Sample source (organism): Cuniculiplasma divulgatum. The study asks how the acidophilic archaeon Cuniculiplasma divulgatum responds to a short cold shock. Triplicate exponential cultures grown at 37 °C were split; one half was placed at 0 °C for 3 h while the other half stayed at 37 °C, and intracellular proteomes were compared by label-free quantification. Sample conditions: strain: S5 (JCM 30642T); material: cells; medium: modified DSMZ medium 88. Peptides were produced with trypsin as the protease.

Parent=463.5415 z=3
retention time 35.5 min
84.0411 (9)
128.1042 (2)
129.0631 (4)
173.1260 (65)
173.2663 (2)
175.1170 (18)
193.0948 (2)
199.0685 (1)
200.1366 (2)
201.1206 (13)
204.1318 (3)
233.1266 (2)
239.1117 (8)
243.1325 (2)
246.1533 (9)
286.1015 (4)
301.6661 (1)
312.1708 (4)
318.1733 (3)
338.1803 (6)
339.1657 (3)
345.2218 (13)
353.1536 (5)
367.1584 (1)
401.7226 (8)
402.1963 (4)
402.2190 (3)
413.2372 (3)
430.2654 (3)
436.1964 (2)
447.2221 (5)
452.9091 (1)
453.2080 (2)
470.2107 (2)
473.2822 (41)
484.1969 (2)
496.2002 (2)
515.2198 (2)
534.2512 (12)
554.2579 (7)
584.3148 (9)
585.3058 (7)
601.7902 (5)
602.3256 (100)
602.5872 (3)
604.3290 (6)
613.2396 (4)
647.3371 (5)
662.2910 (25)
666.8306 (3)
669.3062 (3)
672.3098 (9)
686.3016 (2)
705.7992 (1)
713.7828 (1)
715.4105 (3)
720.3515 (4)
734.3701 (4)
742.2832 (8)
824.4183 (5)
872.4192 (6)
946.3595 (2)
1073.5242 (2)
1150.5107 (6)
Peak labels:
- 204.1318: y2
- 318.1733: y3
- 447.2221: y4
- 534.2512: y5
- 647.3371: y6
- 453.2080: y8^2
- 1150.5107: y10
- 239.1117: b2
- 353.1536: b3
- 484.1969: b4
- 613.2396: b5
- 742.2832: b6
Candidate: THNMEELSENGK (fairly high)
Bonds covered: 9 of 11; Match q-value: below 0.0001; From protein: DUF302 domain-containing protein (CPM_1598, A0A1N5W1Q0); Residues: 104-115